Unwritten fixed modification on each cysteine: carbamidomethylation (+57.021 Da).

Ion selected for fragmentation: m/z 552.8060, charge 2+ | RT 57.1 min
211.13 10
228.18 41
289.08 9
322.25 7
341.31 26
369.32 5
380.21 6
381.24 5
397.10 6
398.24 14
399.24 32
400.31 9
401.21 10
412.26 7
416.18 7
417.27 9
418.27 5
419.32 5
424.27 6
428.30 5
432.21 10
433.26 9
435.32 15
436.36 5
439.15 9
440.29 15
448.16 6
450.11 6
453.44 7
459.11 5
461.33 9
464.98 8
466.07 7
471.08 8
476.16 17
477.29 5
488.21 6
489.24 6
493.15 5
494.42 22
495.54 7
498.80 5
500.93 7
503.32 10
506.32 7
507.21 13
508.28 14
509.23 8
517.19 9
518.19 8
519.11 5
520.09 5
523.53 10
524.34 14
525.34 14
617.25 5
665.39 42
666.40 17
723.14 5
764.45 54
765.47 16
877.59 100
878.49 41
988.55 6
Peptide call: VQLVDDLFR 99%
Chemical formula: C50H81N13O15; Monoisotopic mass: 1103.5975 Da; Mass error: -0.1 ppm; Backbone bonds with an ion: 6 of 8; Neutral mass: 1103.597 Da
Fragment assignments:
211.13 10 b2-NH3
228.18 41 b2
289.08 9 none
322.25 7 y2
341.31 26 b3
369.32 5 none
380.21 6 none
381.24 5 none
397.10 6 none
398.24 14 none
399.24 32 none
400.31 9 none
401.21 10 none
412.26 7 none
416.18 7 none
417.27 9 y3-H2O
418.27 5 none
419.32 5 none
424.27 6 none
428.30 5 none
432.21 10 none
433.26 9 none
435.32 15 y3
436.36 5 y3 M+1
439.15 9 none
440.29 15 b4
448.16 6 none
450.11 6 none
453.44 7 none
459.11 5 none
461.33 9 none
464.98 8 none
466.07 7 none
471.08 8 none
476.16 17 none
477.29 5 none
488.21 6 none
489.24 6 none
493.15 5 none
494.42 22 y8-H2O++
495.54 7 none
498.80 5 none
500.93 7 none
503.32 10 y8++
506.32 7 none
507.21 13 none
508.28 14 none
509.23 8 none
517.19 9 none
518.19 8 none
519.11 5 none
520.09 5 none
523.53 10 none
524.34 14 none
525.34 14 none
617.25 5 none
665.39 42 y5
666.40 17 y5 M+1
723.14 5 none
764.45 54 y6
765.47 16 none
877.59 100 y7
878.49 41 y7 M+1
988.55 6 y8-NH3

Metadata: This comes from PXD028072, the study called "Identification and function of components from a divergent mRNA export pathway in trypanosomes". The sample was sourced from Trypanosoma cruzi Dm28c. Conditions of this sample: strain: Dm28c; genotype: wild type. Protein digestion was performed with trypsin. The spectra were recorded on LTQ Orbitrap XL ETD. Fragment masses are of low resolution, good to about 0.5 m/z.